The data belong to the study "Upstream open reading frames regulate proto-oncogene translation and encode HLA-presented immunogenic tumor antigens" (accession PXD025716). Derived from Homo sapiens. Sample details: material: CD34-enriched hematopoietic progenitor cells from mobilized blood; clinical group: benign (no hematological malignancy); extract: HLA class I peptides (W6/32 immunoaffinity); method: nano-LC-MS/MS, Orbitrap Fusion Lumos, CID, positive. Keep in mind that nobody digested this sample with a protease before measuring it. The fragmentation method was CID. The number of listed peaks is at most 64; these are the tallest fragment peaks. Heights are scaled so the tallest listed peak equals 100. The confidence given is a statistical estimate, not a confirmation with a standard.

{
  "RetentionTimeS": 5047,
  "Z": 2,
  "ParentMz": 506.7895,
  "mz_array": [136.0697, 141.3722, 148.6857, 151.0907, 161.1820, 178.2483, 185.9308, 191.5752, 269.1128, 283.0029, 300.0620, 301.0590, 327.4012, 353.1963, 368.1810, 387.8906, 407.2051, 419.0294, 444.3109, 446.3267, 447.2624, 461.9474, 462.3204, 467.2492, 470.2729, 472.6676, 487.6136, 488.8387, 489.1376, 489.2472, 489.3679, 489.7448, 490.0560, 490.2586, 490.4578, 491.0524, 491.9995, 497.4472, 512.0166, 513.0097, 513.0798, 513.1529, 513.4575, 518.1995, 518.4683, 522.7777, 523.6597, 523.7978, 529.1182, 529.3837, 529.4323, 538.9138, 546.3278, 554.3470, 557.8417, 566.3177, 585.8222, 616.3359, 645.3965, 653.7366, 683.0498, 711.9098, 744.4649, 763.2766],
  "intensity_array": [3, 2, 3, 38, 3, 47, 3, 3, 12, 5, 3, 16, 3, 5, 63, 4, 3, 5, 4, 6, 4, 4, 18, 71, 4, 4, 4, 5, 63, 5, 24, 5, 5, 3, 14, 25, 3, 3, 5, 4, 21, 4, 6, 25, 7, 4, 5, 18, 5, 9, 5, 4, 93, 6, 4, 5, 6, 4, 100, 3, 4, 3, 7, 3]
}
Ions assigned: 269.1128 = y2, 368.1810 = y3, 447.2624 = b4, 467.2492 = y4, 546.3278 = b5, 566.3177 = y5, 645.3965 = b6, 744.4649 = b7
Best match: VYALVVVSY (prob. 90%)
Modified residues: none
Theoretical neutral mass: 1011.5641 Da
Mass error: +0.4 ppm
Bonds covered: 4 of 8
Protein's organism: Homo sapiens
Stretches of unproven order: V1-L4, S8-Y9